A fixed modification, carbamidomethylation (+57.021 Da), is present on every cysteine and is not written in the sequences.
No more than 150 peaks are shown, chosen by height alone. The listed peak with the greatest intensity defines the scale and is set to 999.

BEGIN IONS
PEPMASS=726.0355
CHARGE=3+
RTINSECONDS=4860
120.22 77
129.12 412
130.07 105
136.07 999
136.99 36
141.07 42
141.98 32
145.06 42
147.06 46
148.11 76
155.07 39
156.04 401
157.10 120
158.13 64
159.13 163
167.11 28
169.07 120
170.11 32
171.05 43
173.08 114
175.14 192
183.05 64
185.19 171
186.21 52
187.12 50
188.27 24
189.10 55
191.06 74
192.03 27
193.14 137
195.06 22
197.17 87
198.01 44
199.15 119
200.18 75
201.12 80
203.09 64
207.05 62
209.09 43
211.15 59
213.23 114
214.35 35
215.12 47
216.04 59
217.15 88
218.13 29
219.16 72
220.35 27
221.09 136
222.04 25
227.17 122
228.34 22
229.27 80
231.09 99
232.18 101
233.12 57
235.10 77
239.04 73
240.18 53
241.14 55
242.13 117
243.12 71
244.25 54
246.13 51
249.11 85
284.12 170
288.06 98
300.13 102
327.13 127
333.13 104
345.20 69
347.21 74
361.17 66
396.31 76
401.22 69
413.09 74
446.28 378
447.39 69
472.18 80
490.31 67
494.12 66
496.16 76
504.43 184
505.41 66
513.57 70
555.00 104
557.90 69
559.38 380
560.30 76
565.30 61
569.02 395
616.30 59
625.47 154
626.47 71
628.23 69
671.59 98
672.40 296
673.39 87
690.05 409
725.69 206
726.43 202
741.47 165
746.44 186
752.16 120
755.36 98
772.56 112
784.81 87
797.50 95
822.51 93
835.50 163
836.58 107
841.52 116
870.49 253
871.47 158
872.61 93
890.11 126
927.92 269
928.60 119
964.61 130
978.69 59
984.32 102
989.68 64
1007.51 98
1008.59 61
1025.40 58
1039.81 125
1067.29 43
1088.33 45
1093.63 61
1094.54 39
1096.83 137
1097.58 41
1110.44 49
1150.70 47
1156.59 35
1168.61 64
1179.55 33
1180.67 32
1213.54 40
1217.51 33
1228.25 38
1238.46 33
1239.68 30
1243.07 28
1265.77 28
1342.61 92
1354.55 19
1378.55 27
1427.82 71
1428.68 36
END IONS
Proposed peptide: YGGTEIKYNGEEYLILSAR, 99%
Modified residues: none; Intensity explained: 26%; Backbone bonds with an ion: 13 of 18; Source protein: Co-chaperonin GroES (groES, A0QSS3); Location: 74-92; Stretches of unproven order: G3-K7, Y8-N9
Peak labels:
y1 +R 175.14
y2 +A 246.13
y3 +S 333.13
y4 +L 446.28
y5 +I 559.38
y6 +L 672.40
y7 +Y 835.50
y8 +E 964.61
y9 +E 1093.63
y10 +G 1150.70
y12 +YN 1427.82
y17²⁺ 978.69
y18²⁺ +G 1007.51
b2 +YG 221.09
b12²⁺ 671.59
b2-H2O 203.09
b4-H2O 361.17
a2 193.14
immonium Y 136.07
y4 M+1 447.39
y5 M+1 560.30
y6 M+1 673.39
y7 M+1 836.58
y9 M+1 1094.54
y12 M+1 1428.68

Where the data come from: Taxon: Mycolicibacterium smegmatis. Protease used: trypsin. Instrument used: Orbitrap Fusion. The fragment scans are low resolution (about ±0.5 m/z).